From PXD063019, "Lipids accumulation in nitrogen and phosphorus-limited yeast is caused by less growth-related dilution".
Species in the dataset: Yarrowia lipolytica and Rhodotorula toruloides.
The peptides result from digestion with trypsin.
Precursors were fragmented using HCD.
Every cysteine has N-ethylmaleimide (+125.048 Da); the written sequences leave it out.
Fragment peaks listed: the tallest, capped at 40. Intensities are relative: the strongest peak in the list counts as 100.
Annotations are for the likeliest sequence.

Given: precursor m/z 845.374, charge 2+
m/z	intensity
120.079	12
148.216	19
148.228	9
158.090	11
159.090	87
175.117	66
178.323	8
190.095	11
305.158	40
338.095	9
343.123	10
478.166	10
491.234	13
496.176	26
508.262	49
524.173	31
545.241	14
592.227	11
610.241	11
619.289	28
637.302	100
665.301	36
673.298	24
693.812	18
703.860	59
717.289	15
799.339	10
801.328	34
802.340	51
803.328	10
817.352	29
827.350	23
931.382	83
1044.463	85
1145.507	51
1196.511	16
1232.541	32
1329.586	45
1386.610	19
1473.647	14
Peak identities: {"y1-NH3": 158.090, "y1": 175.117, "b4-H2O": 343.123, "y4": 545.241, "y11(2+)": 665.301, "y5": 673.298, "y12(2+)": 693.812, "y6": 802.340, "y7": 931.382, "y8": 1044.463, "y9": 1145.507, "y10": 1232.541, "y11": 1329.586, "y12": 1386.610, "y13": 1473.647}
Candidate: ESSGPSTLEEQCAAR, 99%
PTMs: only the fixed ones
Molecular formula: C67H108N20O29S
Calculated monoisotopic mass: 1688.7312 Da
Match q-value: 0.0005
Organism: Rhodotorula toruloides
Measured neutral mass: 1688.733 Da
Residues whose order the peaks leave open: E1-S2, C12-A14